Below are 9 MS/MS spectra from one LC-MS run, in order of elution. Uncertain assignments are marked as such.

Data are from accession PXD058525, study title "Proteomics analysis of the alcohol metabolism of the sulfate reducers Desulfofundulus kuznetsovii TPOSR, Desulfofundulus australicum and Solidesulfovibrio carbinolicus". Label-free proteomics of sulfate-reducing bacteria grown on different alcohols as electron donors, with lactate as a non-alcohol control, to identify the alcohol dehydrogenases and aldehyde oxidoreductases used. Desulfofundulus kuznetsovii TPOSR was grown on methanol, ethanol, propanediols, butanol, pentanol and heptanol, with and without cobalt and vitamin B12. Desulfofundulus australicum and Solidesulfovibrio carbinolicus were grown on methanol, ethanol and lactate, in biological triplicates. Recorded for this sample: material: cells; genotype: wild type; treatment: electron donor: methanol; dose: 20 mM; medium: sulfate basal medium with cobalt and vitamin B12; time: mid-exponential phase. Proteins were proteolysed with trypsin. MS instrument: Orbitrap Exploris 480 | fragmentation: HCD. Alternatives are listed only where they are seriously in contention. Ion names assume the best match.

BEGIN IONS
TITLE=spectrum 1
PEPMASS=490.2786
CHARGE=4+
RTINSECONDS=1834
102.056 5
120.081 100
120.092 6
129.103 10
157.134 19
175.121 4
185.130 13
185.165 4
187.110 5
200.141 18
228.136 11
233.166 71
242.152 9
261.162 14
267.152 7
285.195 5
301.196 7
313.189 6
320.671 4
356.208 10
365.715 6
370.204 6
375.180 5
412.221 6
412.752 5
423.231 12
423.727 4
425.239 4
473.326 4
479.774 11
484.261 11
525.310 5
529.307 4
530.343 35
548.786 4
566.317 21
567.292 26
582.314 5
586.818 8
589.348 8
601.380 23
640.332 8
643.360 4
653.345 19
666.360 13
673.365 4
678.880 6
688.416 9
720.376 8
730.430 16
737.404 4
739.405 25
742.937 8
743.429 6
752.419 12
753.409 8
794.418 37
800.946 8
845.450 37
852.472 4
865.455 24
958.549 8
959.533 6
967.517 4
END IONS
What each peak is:
473.326  y4
530.343  y5 +G
601.380  y6 +A
301.196  y6^2
730.430  y7 +E
365.715  y7^2
845.450  y8 +D
423.231  y8^2
958.549  y9 +I
479.774  y9^2
529.307  y10^2 +V
586.818  y11^2 +D
643.360  y12^2 +I
678.880  y13^2 +A
742.937  y14^2 +K
566.317  y16^3 +PD
261.162  b2 +FL
129.103  y1-H2O
233.166  a2
157.134  internal-AI-CO
185.130  internal-AI
200.141  internal-KA
228.136  internal-GAV
412.221  internal-PDKA
525.310  internal-PDKAI
640.332  internal-PDKAID
102.056  imm. E
120.081  imm. F
Assignment: FLPDKAIDVIDEAGAVRK isolated at M+1, probability 99%
Chemical formula: C88H145N23O27
Intensity explained: 60%

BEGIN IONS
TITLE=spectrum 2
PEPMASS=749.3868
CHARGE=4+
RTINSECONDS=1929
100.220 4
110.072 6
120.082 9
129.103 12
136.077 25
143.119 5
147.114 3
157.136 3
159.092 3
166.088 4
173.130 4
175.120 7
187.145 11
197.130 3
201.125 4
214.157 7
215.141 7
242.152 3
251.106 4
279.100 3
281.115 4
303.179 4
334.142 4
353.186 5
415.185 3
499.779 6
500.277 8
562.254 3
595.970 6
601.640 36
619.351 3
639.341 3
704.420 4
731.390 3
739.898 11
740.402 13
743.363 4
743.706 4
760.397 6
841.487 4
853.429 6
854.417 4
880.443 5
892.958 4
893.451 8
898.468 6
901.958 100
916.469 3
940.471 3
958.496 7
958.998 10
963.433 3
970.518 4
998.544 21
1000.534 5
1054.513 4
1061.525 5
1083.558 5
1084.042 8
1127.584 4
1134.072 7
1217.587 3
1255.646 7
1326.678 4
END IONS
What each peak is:
175.120  y1 +R
704.420  y6
841.487  y7 +H
970.518  y8 +E
760.397  y13^2
853.429  y15^2 +GE
901.958  y16^2 +P
601.640  y16^3
958.496  y17^2 +I
639.341  y17^3
1083.558  y19^2 +SY
1134.072  y20^2 +T
215.141  b2 +LT
500.277  b5 +N[+0.9840]GI
916.469  b9
892.958  y16-H2O^2
893.451  y16-NH3^2
197.130  b2-H2O
898.468  b9-H2O
1061.525  b10-H2O
940.471  b18-NH3^2
187.145  a2
173.130  internal-VT-CO
201.125  internal-VT
214.157  internal-LQ-CO
242.152  internal-LQ
251.106  internal-SY
415.185  internal-N[+0.9840]GIE
110.072  imm. H
136.077  imm. Y
958.998  y17^2+i
Assignment: LTN[+0.9840]GIEVTSYIPGEGHNLQEHSVVMIR, probability 95%
Chemical formula: C130H208N36O43S
Intensity explained: 63%

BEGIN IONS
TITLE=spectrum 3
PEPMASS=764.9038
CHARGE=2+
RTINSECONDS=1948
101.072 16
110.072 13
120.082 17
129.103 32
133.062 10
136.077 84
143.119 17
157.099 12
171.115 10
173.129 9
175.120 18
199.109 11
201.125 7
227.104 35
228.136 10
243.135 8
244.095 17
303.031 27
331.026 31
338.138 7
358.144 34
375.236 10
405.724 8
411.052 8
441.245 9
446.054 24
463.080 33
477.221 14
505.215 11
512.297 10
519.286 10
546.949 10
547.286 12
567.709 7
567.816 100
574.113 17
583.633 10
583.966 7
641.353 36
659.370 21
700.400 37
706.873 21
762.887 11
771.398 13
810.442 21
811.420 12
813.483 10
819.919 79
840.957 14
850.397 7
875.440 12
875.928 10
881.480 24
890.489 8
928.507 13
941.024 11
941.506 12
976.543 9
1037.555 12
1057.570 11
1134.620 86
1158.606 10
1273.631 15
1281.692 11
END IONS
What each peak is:
175.120  y1 +R
375.236  y3 +IS
700.400  y6 +PLN[+0.9840]
813.483  y7 +L
928.507  y8 +D
1057.570  y9 +E
1158.606  y10 +T
1273.631  y11 +D
157.099  b2 +GV
129.103  a2
Assignment: GVVDTEDLPLN[+0.9840]ISR, probability 85%
Chemical formula: C65H109N17O25
Intensity explained: 13%

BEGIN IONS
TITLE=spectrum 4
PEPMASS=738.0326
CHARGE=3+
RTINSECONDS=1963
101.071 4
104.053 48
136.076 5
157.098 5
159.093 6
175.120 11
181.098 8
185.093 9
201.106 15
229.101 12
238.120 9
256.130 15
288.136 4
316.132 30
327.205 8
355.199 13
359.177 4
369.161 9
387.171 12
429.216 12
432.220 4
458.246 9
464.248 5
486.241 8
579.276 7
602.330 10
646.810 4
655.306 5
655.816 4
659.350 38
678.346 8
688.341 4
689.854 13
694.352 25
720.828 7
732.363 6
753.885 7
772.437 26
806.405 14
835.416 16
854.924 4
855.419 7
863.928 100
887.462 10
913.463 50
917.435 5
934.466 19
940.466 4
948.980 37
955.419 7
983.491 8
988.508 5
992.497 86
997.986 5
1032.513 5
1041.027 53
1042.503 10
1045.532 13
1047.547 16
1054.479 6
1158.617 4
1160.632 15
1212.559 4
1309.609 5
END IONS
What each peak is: no assignments
Assignment: unknown

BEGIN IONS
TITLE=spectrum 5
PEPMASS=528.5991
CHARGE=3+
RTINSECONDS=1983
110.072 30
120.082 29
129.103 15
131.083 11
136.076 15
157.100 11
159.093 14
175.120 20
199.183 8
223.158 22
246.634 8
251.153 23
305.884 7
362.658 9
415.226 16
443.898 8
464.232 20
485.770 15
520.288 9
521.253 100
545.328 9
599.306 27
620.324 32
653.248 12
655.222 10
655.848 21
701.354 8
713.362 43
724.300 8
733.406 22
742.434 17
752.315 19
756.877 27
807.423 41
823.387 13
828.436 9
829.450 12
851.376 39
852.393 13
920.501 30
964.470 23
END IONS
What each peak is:
175.120  y1 +R
464.232  y4 +GMT
521.253  y5 +G
620.324  y6 +V
733.406  y7 +L
599.306  y11^2
655.848  y12^2 +I
713.362  y13^2 +D
756.877  y14^2 +S
653.248  b6
752.315  b7 +V
851.376  b8 +V
964.470  b9 +L
131.083  a2
823.387  a8
129.103  internal-VG-CO
157.100  internal-VG
Assignment: ASDIDEVVLVGGMTR + a sodium ion in place of a proton (+21.982 Da) (site open), probability 90%

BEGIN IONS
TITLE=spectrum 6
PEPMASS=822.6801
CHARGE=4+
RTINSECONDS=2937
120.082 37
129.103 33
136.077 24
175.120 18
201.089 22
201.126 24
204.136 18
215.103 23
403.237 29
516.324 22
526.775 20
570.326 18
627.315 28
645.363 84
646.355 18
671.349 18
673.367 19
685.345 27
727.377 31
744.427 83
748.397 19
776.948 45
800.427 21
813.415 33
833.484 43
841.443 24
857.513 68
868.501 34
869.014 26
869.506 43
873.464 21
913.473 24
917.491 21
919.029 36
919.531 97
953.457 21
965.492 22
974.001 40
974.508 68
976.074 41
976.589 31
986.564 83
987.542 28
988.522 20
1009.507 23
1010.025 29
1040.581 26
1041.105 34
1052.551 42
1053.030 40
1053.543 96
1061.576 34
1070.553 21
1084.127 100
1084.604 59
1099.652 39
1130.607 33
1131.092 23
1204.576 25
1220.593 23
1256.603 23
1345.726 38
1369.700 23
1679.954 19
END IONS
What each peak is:
204.136  y2 +GK
748.397  y7
1061.576  y10 +IAE
1345.726  y13 +GNI
673.367  y13^2
873.464  y17^2
974.001  y19^2 +NS
1009.507  y20^2 +A
1053.030  y21^2 +S
685.345  b6
813.415  b7 +Q
1070.553  b10 +VGT
671.349  b13^2 +ISA
129.103  y1-H2O
965.492  y19-NH3^2
1052.551  b10-H2O
1053.543  b10-NH3
526.775  b10-H2O^2
627.315  b12-NH3^2
974.508  y19^2+i
Assignment: DQKEIAQVGTISANSDATIGNIIAEAMN[+0.9840]KVGK, probability 80%

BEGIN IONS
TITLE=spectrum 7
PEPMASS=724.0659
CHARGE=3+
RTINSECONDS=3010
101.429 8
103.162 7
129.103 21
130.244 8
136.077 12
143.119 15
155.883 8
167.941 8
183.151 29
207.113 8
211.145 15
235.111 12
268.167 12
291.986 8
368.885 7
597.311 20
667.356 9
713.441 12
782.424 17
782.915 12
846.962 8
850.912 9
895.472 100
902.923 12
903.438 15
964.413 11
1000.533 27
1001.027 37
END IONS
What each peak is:
713.441  y7
667.356  y12^2
782.424  y14^2 +MV
895.472  y16^2 +PE
1000.533  y18^2 +PL
268.167  b3 +GLP
143.119  a2
183.151  internal-LP-CO
211.145  internal-LP
1001.027  y18^2+i
Assignment: GLPLPEMVEQIDIGGPTLLR plus a sodium ion in place of a proton (+21.982 Da), site not determined, probability 40%

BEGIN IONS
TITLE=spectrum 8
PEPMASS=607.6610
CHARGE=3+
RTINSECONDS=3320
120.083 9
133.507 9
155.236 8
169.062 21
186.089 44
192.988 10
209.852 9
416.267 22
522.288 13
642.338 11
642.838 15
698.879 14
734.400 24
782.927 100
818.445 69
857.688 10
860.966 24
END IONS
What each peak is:
416.267  y4
642.338  y11^2
698.879  y12^2 +I
734.400  y13^2 +A
782.927  y14^2 +P
522.288  y14^3
818.445  y15^2 +A
186.089  b2 +GQ
169.062  b2-NH3
120.083  imm. F
642.838  y11^2+i
Assignment: GQAPAIIFIDELDALGR + a sodium ion in place of a proton (+21.982 Da) (site open), probability 40%

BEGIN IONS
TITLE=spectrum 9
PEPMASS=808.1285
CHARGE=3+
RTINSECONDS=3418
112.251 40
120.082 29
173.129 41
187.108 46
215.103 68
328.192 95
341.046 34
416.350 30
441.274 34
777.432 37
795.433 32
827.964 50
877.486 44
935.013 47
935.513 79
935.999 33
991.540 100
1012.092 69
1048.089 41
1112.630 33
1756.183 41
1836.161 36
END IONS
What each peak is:
777.432  y15^2
827.964  y16^2 +T
877.486  y17^2 +V
935.013  y18^2 +D
991.540  y19^2 +L
1048.089  y20^2 +L
215.103  b2 +DV
328.192  b3 +L
441.274  b4 +L
187.108  a2
120.082  imm. F
935.513  y18^2+i
Assignment: DVLLLDVTPLSLGIETLGGVFTK with a sodium ion in place of a proton (+21.982 Da); the site is not settled, probability 40%